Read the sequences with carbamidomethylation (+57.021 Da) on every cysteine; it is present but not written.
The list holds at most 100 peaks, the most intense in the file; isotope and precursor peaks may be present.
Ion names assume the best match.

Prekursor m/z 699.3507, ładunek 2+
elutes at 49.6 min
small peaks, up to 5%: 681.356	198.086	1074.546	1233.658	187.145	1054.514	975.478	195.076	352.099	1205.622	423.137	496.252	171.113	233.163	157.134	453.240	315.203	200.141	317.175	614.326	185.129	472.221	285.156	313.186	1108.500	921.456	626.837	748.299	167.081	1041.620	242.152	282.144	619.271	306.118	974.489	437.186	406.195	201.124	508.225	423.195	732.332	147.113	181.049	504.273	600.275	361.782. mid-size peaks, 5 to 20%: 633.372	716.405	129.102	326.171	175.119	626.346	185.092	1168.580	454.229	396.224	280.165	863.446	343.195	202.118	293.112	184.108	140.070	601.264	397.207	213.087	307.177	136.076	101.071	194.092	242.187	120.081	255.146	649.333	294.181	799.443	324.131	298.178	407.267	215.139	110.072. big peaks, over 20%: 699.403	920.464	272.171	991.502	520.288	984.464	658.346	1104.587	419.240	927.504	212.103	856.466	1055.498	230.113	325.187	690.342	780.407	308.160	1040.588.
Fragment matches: y_1 +R at 175.119; y_2 +P at 272.171; y_3 +F at 419.240; y_4 +T at 520.288; y_5 +I at 633.372; y_6 +M[Oxidation] at 780.407; y_8 +GM[Oxidation] at 984.464; y_9 +A at 1055.498; y_10 +L at 1168.580; b_2 +QT at 230.113; b_3 +L at 343.195; y_2-NH3 at 255.146; y_6-CH4SO at 716.405; y_7-CH4SO at 863.446; y_8-CH4SO at 920.464; y_9-CH4SO at 991.502; y_10-CH4SO at 1104.587; b_2-H2O at 212.103; b_2-NH3 at 213.087; b_3-H2O at 325.187; b_3-NH3 at 326.171; b_4-H2O at 396.224; b_4-NH3 at 397.207; b_5-NH3 at 454.229; b_6-H2O at 600.275; b_6-NH3 at 601.264; b_7-NH3 at 748.299; a_1 at 101.071; a_2 at 202.118; a_3 at 315.203; precursor-H2O++ at 690.342; int. LA-CO at 157.134; int. LA at 185.129; int. TL-CO at 187.145; int. TL at 215.139; int. GM[Oxidation]M[Oxidation] at 352.099; int. AGM[Oxidation]M[Oxidation] at 423.137; immonium F at 120.081
Matches:
  QTLAGM[Oxidation]M[Oxidation]ITFPR (confidence 0.99)
Error: +1.8 ppm; Intensity explained: 59%; Bonds covered: 9 of 11; Protein: Importin N-terminal domain-containing protein (SMACR_00993, A0A8S8ZHG6); Taxon: Sordaria macrospora; Observed mass: 1396.687 Da; Order taken from the database: Q1-T2, G5-M6

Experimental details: Species sampled: Sordaria macrospora. Recorded for this sample: strain: R19027 (wild type); genotype: wild type; genome: PRJNA391581; material: mycelium; time: 7 days; medium: BMM liquid medium; method: trypsin digestion, pH 8. The digesting enzyme was trypsin.